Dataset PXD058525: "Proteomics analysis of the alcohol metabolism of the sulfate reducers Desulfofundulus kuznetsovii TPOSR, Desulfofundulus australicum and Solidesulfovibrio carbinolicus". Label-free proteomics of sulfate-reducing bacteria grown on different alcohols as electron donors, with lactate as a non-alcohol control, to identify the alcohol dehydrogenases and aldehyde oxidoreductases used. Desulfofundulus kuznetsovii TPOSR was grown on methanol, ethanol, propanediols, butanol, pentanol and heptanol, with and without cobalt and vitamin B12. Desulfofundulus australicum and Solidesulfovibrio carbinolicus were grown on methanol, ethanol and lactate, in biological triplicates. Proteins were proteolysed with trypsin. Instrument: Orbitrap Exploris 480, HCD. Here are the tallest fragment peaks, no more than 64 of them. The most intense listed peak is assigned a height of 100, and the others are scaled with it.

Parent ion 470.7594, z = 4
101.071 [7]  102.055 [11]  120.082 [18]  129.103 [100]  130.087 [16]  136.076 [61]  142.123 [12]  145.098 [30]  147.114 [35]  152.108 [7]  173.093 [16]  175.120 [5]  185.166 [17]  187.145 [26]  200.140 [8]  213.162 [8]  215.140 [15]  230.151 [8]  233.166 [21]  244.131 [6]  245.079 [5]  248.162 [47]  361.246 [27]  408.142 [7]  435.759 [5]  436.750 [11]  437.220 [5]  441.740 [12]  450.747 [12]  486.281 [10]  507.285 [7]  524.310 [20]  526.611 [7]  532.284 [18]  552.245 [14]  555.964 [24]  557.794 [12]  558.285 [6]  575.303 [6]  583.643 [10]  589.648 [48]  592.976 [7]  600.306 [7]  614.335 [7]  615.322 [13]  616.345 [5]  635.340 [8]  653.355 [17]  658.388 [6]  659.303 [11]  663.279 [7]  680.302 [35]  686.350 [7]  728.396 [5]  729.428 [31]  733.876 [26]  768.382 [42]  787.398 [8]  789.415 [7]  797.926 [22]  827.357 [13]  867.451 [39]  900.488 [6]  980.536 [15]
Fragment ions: 147.114 y1; 248.162 y2; 361.246 y3; 524.310 y4; 653.355 y5; 768.382 y6; 867.451 y7; 980.536 y8; 733.876 y12^2; 797.926 y13^2; 532.284 y13^3; 555.964 y14^3; 589.648 y15^3; 215.140 b2; 900.488 b8; 450.747 b8^2; 507.285 b9^2; 614.335 b11^2; 129.103 y1-H2O; 130.087 y1-NH3; 230.151 y2-H2O; 635.340 y5-H2O; 789.415 y13-NH3^2; 441.740 b8-H2O^2; 187.145 a2; 145.098 internal-TA-CO; 173.093 internal-TA; 185.166 internal-LV-CO; 200.140 internal-AK; 213.162 internal-LV; 244.131 internal-KD; 245.079 internal-DE; 408.142 internal-DEY; 101.071 imm Q; 102.055 imm E; 136.076 imm Y
Match: LTAKDQDKLVDEYLTK (99%)
Elemental formula: C83H138N20O29
Monoisotopic mass: 1878.9939 Da
Bonds covered: 12 of 15
Protein match: ATP synthase subunit b (atpF, A0A4P6HP38)
Protein positions: 172-187
Measured neutral mass: 1879.008 Da
Residues whose order the peaks leave open: D5-K8